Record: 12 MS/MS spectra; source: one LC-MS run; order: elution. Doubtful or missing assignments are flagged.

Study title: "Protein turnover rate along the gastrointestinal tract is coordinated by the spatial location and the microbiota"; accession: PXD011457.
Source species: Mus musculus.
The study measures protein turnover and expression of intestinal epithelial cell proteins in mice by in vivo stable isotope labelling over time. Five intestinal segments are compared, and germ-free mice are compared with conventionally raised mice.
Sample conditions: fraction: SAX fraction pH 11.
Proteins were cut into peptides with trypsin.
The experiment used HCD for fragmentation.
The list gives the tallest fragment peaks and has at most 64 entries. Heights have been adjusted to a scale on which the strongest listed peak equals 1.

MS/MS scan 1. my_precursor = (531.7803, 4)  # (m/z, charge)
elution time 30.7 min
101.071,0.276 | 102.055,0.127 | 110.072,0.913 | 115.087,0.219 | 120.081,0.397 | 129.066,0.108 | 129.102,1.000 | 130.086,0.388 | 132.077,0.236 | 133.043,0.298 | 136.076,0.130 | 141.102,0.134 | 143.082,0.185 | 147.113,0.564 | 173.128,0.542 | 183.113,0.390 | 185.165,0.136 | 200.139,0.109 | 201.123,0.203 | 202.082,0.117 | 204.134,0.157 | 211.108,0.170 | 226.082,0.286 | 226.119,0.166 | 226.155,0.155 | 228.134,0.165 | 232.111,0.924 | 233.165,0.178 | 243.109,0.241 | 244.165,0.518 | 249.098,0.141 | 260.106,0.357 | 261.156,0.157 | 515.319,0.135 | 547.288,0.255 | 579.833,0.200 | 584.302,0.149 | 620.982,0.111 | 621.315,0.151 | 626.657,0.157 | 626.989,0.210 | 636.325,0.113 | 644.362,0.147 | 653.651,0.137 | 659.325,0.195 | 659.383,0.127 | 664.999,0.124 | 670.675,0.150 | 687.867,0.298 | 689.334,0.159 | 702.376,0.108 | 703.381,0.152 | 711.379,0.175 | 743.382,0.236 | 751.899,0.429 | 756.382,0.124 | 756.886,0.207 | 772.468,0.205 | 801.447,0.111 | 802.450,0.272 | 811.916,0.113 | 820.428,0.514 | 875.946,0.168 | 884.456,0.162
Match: LNQQHQTDRTELENRLK via the M+1 peak - 99%
Peak identities: [(147.113, "y1"), (659.383, "y5"), (772.468, "y6"), (579.833, "y9^2"), (687.867, "y11^2"), (751.899, "y12^2"), (820.428, "y13^2"), (547.288, "y13^3"), (884.456, "y14^2"), (670.675, "y16^3"), (228.134, "b2"), (621.315, "b5"), (129.102, "y1-H2O"), (130.086, "y1-NH3"), (743.382, "y12-NH3^2"), (811.916, "y13-NH3^2"), (875.946, "y14-NH3^2"), (211.108, "b2-NH3"), (200.139, "a2"), (101.071, "imm. Q"), (102.055, "imm. E"), (110.072, "imm. H")]

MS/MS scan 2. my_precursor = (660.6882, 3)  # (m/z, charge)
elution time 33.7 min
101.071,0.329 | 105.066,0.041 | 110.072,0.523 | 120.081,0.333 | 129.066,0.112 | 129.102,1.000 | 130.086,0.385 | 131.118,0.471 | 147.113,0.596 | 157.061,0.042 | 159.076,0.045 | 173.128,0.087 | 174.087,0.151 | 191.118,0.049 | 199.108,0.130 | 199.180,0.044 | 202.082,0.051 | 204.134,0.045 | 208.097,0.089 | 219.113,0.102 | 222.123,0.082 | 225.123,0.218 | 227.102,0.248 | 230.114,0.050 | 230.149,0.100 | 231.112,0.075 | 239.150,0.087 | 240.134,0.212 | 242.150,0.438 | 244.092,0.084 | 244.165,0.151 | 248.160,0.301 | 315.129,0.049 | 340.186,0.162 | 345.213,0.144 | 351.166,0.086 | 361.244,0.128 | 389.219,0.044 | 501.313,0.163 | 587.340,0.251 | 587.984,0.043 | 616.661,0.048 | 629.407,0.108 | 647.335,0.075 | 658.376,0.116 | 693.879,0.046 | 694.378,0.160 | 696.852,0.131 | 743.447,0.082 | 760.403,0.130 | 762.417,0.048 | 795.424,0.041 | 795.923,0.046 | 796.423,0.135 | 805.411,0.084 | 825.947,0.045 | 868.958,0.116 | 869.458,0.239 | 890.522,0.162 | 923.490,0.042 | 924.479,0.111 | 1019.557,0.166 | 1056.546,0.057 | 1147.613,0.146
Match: IQFADQKQEFNKRPTK via the M+2 peak - 90%; or IQFADQ(deam)KQEFNKRPTK via the M+1 peak - 5%
Deamidation and a 13C precursor both add about 1 Da.
Peak identities (top candidate): [(147.113, "y1"), (248.160, "y2"), (345.213, "y3"), (501.313, "y4"), (629.407, "y5"), (743.447, "y6"), (890.522, "y7"), (1019.557, "y8"), (1147.613, "y9"), (795.424, "y13^2"), (868.958, "y14^2"), (242.150, "b2"), (389.219, "b3"), (129.102, "y1-H2O"), (130.086, "y1-NH3"), (230.149, "y2-H2O"), (693.879, "y11-NH3^2"), (924.479, "y15-NH3^2"), (225.123, "b2-NH3"), (315.129, "internal ADQ"), (101.071, "imm. Q"), (120.081, "imm. F"), (694.378, "y11-NH3^2 M+1"), (795.923, "y13^2 M+1"), (796.423, "y13^2 M+2"), (869.458, "y14^2 M+1")]

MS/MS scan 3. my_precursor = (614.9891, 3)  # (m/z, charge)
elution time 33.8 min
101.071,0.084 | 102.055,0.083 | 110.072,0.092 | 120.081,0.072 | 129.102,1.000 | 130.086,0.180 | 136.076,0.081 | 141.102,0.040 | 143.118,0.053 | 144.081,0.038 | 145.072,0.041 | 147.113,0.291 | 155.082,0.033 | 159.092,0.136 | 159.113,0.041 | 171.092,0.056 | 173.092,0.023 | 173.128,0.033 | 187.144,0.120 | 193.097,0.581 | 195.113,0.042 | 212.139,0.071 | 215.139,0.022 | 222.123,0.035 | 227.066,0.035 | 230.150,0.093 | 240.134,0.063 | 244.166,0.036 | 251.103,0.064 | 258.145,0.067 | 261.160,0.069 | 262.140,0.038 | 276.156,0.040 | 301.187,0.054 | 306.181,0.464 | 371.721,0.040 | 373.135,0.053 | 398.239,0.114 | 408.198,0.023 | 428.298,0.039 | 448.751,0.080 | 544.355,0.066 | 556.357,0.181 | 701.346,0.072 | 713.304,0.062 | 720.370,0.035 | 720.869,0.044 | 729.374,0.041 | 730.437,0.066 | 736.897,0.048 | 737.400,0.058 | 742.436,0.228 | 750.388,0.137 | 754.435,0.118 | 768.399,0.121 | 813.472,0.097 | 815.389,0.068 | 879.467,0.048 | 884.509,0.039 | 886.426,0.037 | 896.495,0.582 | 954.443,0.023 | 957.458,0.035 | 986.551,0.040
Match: AIQQAVGSSLQGDLPNDK via the M+2 peak - 25%; or GPSLQGDLAVSGDIKC(cam)PK via the M+1 peak - 25%
The fragments do not clearly separate these candidates.
Peak identities (top candidate): [(147.113, "y1"), (262.140, "y2"), (701.346, "y6"), (886.426, "y8"), (129.102, "y1-H2O"), (130.086, "y1-NH3"), (737.400, "b8-H2O"), (101.071, "imm. Q")]

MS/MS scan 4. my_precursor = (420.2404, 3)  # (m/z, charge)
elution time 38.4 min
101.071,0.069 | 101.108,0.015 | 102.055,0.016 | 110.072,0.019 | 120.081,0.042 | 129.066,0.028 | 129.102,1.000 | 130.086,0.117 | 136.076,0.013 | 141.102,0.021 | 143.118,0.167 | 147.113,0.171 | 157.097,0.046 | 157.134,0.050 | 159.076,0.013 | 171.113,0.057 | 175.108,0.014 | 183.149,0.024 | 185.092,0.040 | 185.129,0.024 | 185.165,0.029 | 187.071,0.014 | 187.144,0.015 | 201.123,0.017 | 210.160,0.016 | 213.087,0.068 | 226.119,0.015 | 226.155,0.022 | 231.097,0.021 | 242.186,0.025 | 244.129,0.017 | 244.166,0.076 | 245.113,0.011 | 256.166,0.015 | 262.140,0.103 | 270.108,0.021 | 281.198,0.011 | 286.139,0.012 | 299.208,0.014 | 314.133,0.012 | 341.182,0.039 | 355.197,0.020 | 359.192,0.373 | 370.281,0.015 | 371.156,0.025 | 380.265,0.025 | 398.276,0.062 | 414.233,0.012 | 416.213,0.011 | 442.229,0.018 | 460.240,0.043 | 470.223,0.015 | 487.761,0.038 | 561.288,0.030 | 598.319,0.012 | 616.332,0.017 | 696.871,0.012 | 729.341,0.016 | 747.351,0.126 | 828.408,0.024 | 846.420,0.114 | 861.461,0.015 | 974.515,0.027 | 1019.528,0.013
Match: LGIKVGETTPDK via the M+1 peak - 99%
Peak identities: [(147.113, "y1"), (262.140, "y2"), (359.192, "y3"), (460.240, "y4"), (561.288, "y5"), (747.351, "y7"), (846.420, "y8"), (974.515, "y9"), (487.761, "y9^2"), (171.113, "b2"), (129.102, "y1-H2O"), (130.086, "y1-NH3"), (244.129, "y2-H2O"), (245.113, "y2-NH3"), (341.182, "y3-H2O"), (442.229, "y4-H2O"), (729.341, "y7-H2O"), (828.408, "y8-H2O"), (143.118, "a2"), (414.233, "precursor-NH3^3"), (157.097, "internal VG"), (159.076, "internal GE-CO"), (185.092, "internal PD-CO"), (187.071, "internal GE"), (213.087, "internal PD"), (231.097, "internal ET"), (242.186, "internal IK"), (286.139, "internal VGE"), (299.208, "internal GIK"), (314.133, "internal TPD"), (398.276, "internal GIKV"), (101.108, "imm. K"), (102.055, "imm. E")]

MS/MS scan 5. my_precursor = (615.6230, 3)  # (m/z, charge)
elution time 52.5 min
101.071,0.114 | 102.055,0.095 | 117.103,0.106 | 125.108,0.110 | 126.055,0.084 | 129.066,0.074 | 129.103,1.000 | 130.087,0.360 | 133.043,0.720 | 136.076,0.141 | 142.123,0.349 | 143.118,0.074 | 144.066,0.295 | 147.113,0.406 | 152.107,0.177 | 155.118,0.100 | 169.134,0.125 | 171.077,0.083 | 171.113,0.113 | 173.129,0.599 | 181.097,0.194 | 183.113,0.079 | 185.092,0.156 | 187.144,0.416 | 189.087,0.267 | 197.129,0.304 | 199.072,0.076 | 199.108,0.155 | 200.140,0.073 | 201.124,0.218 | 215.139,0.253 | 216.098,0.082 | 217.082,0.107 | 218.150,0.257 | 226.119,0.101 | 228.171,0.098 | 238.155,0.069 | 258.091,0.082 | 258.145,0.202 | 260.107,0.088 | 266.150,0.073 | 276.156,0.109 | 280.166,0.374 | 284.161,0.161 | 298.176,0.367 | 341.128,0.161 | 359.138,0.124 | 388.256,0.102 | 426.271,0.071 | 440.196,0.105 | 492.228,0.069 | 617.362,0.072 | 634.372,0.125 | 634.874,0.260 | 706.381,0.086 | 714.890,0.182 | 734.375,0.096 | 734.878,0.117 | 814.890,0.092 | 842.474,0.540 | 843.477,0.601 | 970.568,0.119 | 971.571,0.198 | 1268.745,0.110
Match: DTC(cam)STAYRGIVQSEEK via the M+1 peak - 85%
Peak identities: [(147.113, "y1"), (276.156, "y2"), (492.228, "y4"), (734.375, "y13^2"), (217.082, "b2"), (129.103, "y1-H2O"), (130.087, "y1-NH3"), (258.145, "y2-H2O"), (199.072, "b2-H2O"), (189.087, "a2"), (101.071, "imm. Q"), (102.055, "imm. E"), (133.043, "imm. C(cam)"), (136.076, "imm. Y"), (734.878, "y13^2 M+1")]

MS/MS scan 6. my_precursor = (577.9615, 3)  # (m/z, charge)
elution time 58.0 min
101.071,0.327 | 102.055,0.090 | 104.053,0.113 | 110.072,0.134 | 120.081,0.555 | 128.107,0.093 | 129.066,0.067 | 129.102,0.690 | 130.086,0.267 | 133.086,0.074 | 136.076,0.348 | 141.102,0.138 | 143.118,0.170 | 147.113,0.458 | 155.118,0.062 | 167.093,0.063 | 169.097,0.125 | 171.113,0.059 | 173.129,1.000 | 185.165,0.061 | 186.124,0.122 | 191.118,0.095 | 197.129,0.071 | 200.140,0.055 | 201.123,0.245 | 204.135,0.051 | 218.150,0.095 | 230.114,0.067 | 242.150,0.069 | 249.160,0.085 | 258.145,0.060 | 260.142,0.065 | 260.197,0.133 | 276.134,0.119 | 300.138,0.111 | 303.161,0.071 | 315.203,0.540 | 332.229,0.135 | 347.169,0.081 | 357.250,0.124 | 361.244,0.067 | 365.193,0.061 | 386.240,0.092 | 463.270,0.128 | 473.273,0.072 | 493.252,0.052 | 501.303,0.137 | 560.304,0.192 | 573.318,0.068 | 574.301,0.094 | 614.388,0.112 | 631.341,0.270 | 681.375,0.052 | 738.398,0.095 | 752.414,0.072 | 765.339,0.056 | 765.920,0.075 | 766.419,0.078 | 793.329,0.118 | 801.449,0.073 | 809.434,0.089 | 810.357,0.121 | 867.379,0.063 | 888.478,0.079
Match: LNHQMEGLAFQMK(cam)K - 75%
Peak identities: [(147.113, "y1"), (332.229, "y2"), (463.270, "y3"), (738.398, "y5"), (809.434, "y6"), (365.193, "b3"), (493.252, "b4"), (810.357, "b7"), (129.102, "y1-H2O"), (130.086, "y1-NH3"), (315.203, "y2-NH3"), (573.318, "y4-H2O"), (574.301, "y4-NH3"), (793.329, "b7-NH3"), (200.140, "a2"), (242.150, "internal GLA"), (347.169, "internal AFQ"), (101.071, "imm. Q"), (102.055, "imm. E"), (104.053, "imm. M"), (110.072, "imm. H"), (120.081, "imm. F")]

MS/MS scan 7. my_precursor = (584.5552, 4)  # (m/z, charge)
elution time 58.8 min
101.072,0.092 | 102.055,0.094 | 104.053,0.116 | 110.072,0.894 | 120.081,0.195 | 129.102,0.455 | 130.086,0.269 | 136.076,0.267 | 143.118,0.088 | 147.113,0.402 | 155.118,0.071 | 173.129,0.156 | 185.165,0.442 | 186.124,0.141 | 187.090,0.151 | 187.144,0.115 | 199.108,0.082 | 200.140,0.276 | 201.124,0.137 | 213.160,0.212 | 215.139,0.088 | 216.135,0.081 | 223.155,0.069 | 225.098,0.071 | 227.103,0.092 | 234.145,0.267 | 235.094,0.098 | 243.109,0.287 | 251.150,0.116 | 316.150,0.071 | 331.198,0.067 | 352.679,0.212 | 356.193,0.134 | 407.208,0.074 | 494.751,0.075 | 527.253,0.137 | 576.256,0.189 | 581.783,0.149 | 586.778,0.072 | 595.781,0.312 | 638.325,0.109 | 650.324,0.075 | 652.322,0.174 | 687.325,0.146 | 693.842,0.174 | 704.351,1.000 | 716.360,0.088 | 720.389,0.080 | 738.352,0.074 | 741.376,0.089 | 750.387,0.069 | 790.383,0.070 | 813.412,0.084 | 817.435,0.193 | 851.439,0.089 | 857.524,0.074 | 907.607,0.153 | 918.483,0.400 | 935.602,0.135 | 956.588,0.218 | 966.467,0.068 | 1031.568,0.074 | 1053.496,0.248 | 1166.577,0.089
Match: ISDLHRESIDHLTIPSRC(cam)GK via the M+1 peak - 90%
Peak identities: [(147.113, "y1"), (704.351, "y6"), (352.679, "y6^2"), (817.435, "y7"), (918.483, "y8"), (1031.568, "y9"), (201.124, "b2"), (316.150, "b3"), (851.439, "b7"), (1166.577, "b10"), (652.322, "b11^2"), (129.102, "y1-H2O"), (130.086, "y1-NH3"), (186.124, "y2-H2O"), (687.325, "y6-NH3"), (750.387, "b13-H2O^2"), (173.129, "a2"), (102.055, "imm. E"), (110.072, "imm. H")]

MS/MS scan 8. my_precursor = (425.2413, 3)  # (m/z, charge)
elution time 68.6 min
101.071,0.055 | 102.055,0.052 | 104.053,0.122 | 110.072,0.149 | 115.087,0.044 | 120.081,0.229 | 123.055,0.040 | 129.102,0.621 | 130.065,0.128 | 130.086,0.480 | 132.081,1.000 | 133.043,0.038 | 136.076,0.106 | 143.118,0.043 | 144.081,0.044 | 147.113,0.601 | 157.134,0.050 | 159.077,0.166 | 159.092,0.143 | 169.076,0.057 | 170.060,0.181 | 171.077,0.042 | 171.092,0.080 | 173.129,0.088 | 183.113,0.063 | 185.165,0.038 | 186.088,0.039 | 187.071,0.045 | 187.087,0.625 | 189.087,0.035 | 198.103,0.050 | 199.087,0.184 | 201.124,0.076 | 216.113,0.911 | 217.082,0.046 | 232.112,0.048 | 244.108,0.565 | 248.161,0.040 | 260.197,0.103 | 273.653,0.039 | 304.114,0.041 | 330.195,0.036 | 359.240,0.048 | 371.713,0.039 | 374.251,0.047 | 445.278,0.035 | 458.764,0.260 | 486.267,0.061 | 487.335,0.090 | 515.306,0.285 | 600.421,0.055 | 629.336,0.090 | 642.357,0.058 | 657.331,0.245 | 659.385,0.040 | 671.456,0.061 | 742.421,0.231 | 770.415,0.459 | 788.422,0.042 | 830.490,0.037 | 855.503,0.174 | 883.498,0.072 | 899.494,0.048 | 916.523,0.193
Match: GWISERVGQIK via the M+1 peak - 99%
Peak identities: [(147.113, "y1"), (260.197, "y2"), (445.278, "y4"), (916.523, "y8"), (458.764, "y8^2"), (515.306, "y9^2"), (244.108, "b2"), (129.102, "y1-H2O"), (130.086, "y1-NH3"), (899.494, "y8-NH3"), (216.113, "a2"), (486.267, "internal ISER"), (101.071, "imm. Q"), (102.055, "imm. E"), (159.092, "imm. W")]

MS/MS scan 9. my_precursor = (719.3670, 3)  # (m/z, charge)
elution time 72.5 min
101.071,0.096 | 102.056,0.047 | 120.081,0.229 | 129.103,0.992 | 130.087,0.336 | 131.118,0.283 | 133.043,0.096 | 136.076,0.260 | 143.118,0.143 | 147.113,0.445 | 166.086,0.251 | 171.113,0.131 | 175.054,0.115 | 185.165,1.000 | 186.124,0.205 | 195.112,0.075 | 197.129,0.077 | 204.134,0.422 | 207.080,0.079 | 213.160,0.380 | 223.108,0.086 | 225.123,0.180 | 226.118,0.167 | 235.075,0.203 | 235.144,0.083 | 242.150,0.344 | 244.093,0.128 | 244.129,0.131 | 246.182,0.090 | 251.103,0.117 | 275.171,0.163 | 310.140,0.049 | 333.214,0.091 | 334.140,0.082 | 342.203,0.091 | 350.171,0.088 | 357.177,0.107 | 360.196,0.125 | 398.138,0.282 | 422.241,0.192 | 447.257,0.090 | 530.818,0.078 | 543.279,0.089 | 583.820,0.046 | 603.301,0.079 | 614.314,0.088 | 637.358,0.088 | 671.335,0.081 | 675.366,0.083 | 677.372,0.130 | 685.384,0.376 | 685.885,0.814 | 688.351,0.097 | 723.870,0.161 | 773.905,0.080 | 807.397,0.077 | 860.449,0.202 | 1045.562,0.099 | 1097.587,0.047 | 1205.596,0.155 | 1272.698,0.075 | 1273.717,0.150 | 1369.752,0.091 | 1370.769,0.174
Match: LVM(ox)SYVAAVC(cam)GKGEQVNSVK via the M+1 peak - 98%
Peak identities: [(147.113, "y1"), (246.182, "y2"), (333.214, "y3"), (447.257, "y4"), (860.449, "y8"), (1045.562, "y10"), (1205.596, "y11"), (603.301, "y11^2"), (688.351, "y13^2"), (723.870, "y14^2"), (213.160, "b2"), (360.196, "b3"), (129.103, "y1-H2O"), (130.087, "y1-NH3"), (185.165, "a2"), (242.150, "internal VAA"), (350.171, "internal SYV"), (357.177, "internal EQV"), (398.138, "internal M(ox)SY"), (101.071, "imm. Q"), (102.056, "imm. E"), (133.043, "imm. C(cam)"), (136.076, "imm. Y")]

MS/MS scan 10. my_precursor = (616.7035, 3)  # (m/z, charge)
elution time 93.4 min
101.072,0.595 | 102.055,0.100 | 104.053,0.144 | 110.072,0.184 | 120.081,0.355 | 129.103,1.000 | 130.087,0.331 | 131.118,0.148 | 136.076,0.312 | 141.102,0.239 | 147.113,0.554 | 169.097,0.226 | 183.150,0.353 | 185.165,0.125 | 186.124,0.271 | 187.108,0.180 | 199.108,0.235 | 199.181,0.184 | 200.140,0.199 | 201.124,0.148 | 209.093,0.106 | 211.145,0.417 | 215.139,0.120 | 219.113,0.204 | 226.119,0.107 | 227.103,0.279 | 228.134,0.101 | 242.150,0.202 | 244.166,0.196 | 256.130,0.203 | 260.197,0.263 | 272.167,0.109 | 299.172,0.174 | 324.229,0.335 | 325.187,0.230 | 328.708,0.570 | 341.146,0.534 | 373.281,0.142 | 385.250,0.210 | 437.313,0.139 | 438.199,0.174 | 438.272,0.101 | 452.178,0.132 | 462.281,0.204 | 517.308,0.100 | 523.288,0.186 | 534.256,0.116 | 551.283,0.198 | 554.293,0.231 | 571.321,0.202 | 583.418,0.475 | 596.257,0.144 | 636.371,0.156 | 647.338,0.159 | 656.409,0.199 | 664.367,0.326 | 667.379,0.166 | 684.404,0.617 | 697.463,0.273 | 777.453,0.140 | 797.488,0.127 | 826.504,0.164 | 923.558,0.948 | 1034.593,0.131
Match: (cam)-LSKQGLLQPENPLLLK - 50%; or LSK(cam)QGLLQPENPLLLK - 15%
Localization is not certain.
Peak identities (top candidate): [(147.113, "y1"), (260.197, "y2"), (373.281, "y3"), (583.418, "y5"), (697.463, "y6"), (826.504, "y7"), (923.558, "y8"), (462.281, "y8^2"), (571.321, "b5"), (684.404, "b6"), (797.488, "b7"), (129.103, "y1-H2O"), (130.087, "y1-NH3"), (1034.593, "y9-NH3"), (517.308, "y9-H2O^2"), (554.293, "b5-NH3"), (667.379, "b6-NH3"), (656.409, "a6"), (299.172, "internal QGL"), (324.229, "internal PLL"), (325.187, "internal NPL"), (341.146, "internal PEN"), (437.313, "internal PLLL"), (438.199, "internal PENP"), (438.272, "internal NPLL"), (551.283, "internal PENPL"), (664.367, "internal PENPLL"), (101.072, "imm. Q"), (102.055, "imm. E")]

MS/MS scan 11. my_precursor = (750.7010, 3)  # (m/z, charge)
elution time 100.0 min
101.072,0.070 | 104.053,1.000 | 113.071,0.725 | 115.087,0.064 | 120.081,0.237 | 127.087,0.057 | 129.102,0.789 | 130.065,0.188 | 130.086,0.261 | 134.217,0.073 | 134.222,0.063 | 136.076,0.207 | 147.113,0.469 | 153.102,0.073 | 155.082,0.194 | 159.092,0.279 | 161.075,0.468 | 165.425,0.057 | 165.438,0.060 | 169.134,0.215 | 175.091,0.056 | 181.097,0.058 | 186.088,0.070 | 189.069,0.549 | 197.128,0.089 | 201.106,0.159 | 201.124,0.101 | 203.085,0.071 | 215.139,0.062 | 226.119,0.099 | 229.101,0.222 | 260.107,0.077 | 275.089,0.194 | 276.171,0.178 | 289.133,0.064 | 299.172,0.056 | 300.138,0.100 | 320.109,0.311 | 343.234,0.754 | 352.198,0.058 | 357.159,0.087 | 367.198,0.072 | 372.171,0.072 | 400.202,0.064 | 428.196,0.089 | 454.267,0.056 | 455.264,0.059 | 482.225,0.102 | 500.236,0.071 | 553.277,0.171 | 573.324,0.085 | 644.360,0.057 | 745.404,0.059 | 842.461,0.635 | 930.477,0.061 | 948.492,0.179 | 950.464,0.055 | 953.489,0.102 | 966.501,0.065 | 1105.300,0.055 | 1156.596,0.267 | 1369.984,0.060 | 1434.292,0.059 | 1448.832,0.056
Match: GMMAGPMAAFKWQPTATEPVK via the M+1 peak - 90%
Peak identities: [(147.113, "y1"), (343.234, "y3"), (573.324, "y5"), (644.360, "y6"), (745.404, "y7"), (842.461, "y8"), (1156.596, "y10"), (189.069, "b2"), (320.109, "b3"), (129.102, "y1-H2O"), (130.086, "y1-NH3"), (454.267, "y4-H2O"), (953.489, "y9-NH3"), (161.075, "a2"), (127.087, "internal GP-CO"), (155.082, "internal GP"), (169.134, "internal PV-CO"), (175.091, "internal MA-CO"), (197.128, "internal PV"), (201.106, "internal PM-CO"), (203.085, "internal MA"), (226.119, "internal QP"), (229.101, "internal PM"), (260.107, "internal MAG"), (276.171, "internal FK"), (300.138, "internal PMA"), (357.159, "internal MAGP"), (500.236, "internal PTATE"), (101.072, "imm. Q"), (104.053, "imm. M"), (120.081, "imm. F"), (159.092, "imm. W")]

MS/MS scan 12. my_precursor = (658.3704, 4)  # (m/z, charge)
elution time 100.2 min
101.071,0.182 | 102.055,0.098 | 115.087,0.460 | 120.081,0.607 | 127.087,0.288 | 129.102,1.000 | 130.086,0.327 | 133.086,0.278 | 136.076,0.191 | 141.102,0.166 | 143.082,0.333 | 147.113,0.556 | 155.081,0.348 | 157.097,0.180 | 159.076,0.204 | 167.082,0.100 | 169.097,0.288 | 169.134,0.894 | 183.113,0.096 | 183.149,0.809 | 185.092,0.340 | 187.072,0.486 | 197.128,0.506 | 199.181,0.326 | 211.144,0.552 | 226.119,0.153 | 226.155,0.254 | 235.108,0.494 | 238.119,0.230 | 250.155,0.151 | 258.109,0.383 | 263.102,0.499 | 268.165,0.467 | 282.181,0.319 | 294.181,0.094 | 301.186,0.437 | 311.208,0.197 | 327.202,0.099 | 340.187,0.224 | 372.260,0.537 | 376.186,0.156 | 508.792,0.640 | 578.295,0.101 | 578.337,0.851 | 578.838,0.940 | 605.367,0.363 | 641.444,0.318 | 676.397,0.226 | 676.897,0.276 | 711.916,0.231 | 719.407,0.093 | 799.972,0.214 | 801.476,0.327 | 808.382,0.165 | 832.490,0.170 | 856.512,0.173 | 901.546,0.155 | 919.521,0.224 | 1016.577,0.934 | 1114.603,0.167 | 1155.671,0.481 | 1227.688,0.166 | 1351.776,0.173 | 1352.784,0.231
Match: AADAGPLETLGPLAPVPSAVC(cam)PLRKK via the M+2 peak - 90%
Peak identities: [(147.113, "y1"), (641.444, "y5"), (801.476, "y6"), (1155.671, "y10"), (578.337, "y10^2"), (1351.776, "y12"), (676.397, "y12^2"), (711.916, "y13^2"), (143.082, "b2"), (258.109, "b3"), (129.102, "y1-H2O"), (130.086, "y1-NH3"), (578.295, "b7-H2O"), (808.382, "b9-H2O"), (115.087, "a2"), (226.119, "internal AGP"), (268.165, "internal GPL"), (282.181, "internal PLA"), (294.181, "internal PVP"), (340.187, "internal PLE"), (102.055, "imm. E"), (578.838, "y10^2 M+1"), (676.897, "y12^2 M+1"), (1352.784, "y12 M+1")]